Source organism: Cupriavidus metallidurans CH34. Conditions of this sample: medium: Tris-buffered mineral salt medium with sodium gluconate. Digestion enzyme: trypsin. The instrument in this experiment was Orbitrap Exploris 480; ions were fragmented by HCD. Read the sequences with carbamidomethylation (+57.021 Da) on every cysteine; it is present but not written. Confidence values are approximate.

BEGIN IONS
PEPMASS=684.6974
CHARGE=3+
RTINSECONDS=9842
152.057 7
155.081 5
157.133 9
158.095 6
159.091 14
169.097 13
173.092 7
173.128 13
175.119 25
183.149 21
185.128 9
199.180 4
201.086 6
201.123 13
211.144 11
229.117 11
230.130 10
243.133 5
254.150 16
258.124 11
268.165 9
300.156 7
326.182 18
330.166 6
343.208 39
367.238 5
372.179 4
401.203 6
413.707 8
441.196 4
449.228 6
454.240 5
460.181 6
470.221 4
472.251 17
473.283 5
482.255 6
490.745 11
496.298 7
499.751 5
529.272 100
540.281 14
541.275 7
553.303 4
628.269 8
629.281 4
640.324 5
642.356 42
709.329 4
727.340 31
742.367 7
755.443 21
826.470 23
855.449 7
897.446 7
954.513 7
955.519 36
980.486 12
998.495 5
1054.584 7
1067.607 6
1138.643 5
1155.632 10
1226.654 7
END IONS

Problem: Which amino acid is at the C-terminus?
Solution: Arginine, symbol R.

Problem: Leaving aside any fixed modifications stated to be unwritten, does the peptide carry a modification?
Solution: No, none.

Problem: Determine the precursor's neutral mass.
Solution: Neutral mass: 2051.070 Da; formula: (m/z − 1.00728) × 3.

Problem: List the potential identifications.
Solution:
1) WASDPAVVATVEALLGEPAR, probability 0.99

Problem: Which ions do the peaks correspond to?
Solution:
175.119: y1 +R
343.208: y3 +PA
472.251: y4 +E
529.272: y5 +G
642.356: y6 +L
755.443: y7 +L
826.470: y8 +A
955.519: y9 +E
1054.584: y10 +V
1155.632: y11 +T
258.124: b2 +WA
460.181: b4 +SD
628.269: b6 +PA
727.340: b7 +V
897.446: b9 +VA
998.495: b10 +T
158.095: y1-NH3
326.182: y3-NH3
454.240: y4-H2O
709.329: b7-H2O
980.486: b10-H2O
230.130: a2
157.133: int AL-CO
169.097: int PA
173.128: int TV-CO
185.128: int AL
201.086: int EA
201.123: int TV
229.117: int VE
268.165: int PAV
300.156: int VEA
330.166: int TVE
401.203: int ATVE
159.091: imm W
Likely also present: ATPIAEAM(ox)LALVLMDHALR, charge 3, m/z 684.71; its peaks: b2 173.092, y4 496.298, y6 742.367, y7 855.449, y8 954.513, y9 1067.607, y10 1138.643